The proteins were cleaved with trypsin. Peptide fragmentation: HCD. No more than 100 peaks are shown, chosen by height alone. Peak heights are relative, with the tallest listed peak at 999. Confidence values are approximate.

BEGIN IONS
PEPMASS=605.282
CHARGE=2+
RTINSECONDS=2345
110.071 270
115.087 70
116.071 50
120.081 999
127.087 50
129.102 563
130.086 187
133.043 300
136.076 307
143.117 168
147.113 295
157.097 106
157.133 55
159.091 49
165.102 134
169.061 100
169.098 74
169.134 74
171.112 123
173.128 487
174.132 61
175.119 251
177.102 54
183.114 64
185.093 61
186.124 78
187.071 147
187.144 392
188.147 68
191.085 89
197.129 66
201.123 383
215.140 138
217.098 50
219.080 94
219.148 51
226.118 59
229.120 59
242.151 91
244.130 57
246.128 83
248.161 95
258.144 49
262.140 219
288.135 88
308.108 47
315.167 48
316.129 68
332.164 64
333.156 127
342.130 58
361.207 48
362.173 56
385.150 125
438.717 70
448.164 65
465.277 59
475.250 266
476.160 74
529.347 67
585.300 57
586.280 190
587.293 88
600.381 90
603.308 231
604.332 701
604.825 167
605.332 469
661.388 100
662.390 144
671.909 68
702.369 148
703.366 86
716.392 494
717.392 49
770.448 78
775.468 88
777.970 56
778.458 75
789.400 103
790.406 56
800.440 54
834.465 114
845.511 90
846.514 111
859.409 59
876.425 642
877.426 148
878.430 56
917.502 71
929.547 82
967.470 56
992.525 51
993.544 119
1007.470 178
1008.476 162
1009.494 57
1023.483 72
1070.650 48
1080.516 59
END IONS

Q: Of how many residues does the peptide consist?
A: Number of residues: 10.

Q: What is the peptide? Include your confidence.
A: EGFC(cam)LQNVDK, probability 0.99

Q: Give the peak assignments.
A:
120.081,imm F
129.102,y1-H2O
130.086,y1-NH3
133.043,imm C(cam)
147.113,y1
169.061,b2-H2O
187.071,b2
244.130,y2-H2O
262.140,y2
316.129,b3-H2O
361.207,y3
438.717,y7 2+
475.250,y4
476.160,b4-H2O
585.300,y5-H2O
586.280,y5-NH3
603.308,y5
716.392,y6
717.392,y6 M+1
876.425,y7
877.426,y7 M+1
878.430,y7 M+2
1023.483,y8
1080.516,y9

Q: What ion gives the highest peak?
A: The peak at m/z 120.081 is the ion imm F, which here means the immonium ion of phenylalanine.

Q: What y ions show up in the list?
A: y1, y2, y3, y4, y5, y6, y7, y8 and y9.